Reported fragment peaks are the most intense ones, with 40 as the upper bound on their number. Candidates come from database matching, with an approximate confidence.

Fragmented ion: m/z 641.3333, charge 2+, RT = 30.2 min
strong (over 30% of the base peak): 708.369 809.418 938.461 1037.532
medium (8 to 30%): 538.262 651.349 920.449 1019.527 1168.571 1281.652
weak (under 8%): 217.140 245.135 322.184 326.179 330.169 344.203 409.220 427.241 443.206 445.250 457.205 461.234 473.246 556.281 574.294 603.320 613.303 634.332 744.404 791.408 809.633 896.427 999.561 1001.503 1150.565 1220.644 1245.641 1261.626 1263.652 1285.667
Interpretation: LMVETGLESFR
Confidence: confident
Mods: none | Chemical formula: C56H92N14O18S | Precursor mass error: +6.7 ppm | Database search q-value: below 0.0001 | Precursor neutral mass: 1280.652 Da | Stretches of unproven order: F10-R11
Peak identities: y9 1037.532 | y8 938.461 | y7 809.418 | y6 708.369 | p 1281.652 | y10 1168.571 | y9-H2O 1019.527 | y4 538.262 | y5 651.349 | y8-H2O 920.449 | b2 245.135 | b3 344.203 | y10-H2O 1150.565 | b4 473.246 | a2 217.140 | y3 409.220 | a4 445.250 | b5 574.294 | VET internal 330.169 | b7 744.404 | b5-H2O 556.281 | b6-H2O 613.303 | y7-H2O 791.408 | y5^2 326.179 | y2 322.184 | y5-NH3 634.332

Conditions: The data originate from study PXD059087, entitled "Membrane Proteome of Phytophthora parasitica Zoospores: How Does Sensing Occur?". The sample material stems from Phytophthora nicotianae. Conditions of this sample: material: zoospore flagella membrane fraction; time: zoospore stage; medium: V8 liquid medium, then 2% water agar for 7 days, zoospores released in water; extract: membrane-enriched (Mem-PER), SDS-PAGE gel band in-gel tryptic digest. Proteolytic enzyme: trypsin. Mass spectrometer: timsTOF Pro.